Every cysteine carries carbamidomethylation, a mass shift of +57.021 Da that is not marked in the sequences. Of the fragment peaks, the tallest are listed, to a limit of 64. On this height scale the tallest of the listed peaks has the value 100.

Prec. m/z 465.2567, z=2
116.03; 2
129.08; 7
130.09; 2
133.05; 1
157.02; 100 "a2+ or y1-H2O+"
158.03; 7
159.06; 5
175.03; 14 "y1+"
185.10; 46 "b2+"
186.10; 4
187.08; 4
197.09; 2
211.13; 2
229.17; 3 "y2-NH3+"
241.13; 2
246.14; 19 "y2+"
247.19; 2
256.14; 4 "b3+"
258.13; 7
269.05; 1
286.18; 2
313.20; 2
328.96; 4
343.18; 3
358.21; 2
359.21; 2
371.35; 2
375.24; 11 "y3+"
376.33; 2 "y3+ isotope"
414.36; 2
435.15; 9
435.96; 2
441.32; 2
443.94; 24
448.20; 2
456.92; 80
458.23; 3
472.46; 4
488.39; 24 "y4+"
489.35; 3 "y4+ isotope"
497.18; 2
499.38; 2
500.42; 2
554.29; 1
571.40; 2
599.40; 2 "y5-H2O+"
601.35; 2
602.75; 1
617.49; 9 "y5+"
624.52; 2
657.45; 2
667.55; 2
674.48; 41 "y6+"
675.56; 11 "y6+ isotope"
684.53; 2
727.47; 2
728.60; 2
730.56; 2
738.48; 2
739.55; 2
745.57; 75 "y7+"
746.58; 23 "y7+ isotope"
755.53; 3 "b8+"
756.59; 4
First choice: ALAGEIEAR - 99%
Mods: none | Formula: C39H68N12O14 | Monoisotopic mass: 928.4978 Da | Mass error: +1.1 ppm | Matched intensity: 64% | Backbone bonds with an ion: 7 of 8 | Residues whose order the peaks leave open: A1-L2

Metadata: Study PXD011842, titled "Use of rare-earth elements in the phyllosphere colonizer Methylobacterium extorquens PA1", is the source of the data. Sample source (organism): Methylorubrum extorquens PA1. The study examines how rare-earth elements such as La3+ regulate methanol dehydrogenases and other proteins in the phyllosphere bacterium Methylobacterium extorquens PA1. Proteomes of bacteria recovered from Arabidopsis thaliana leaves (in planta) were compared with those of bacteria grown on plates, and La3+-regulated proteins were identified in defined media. Sample conditions: strain: PA1; material: bacterial cells. The peptides result from digestion with trypsin. Measured on Orbitrap Fusion (HCD). Fragment m/z values are accurate only to about 0.5.